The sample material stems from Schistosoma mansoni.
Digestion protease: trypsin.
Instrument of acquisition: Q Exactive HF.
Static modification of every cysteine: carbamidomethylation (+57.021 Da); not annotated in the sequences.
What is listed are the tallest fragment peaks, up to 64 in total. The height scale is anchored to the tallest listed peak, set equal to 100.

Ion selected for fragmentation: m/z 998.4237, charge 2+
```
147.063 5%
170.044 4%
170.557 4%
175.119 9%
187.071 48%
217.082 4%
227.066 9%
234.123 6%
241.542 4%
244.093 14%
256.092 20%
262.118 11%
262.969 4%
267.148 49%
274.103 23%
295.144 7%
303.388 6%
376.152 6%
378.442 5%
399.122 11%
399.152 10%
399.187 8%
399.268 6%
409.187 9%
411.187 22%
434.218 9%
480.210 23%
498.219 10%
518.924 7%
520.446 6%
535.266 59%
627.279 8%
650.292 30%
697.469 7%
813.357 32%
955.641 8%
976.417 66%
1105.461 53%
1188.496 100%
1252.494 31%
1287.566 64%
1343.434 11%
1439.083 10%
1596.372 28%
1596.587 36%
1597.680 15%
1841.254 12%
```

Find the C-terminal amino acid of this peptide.
Arginine, symbol R.

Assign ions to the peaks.
y1 +R 175.119; y3 +MQ 434.218; y4 +T 535.266; y5 +D 650.292; y6 +Y 813.357; y7 +Y 976.417; y8 +E 1105.461; y9 +M[Oxidation] 1252.494; b4 411.187; b5 +S 498.219; y9-64 1188.496; y10-64 1287.566; b5-18 480.210; b6-18 627.279; GES-18 internal 256.092; GES internal 274.103; VM[Oxidation]E internal 376.152

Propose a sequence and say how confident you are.
[Gln->pyro-Glu]-QIGESFVM[Oxidation]EYYDTMQR
Probability: 0.99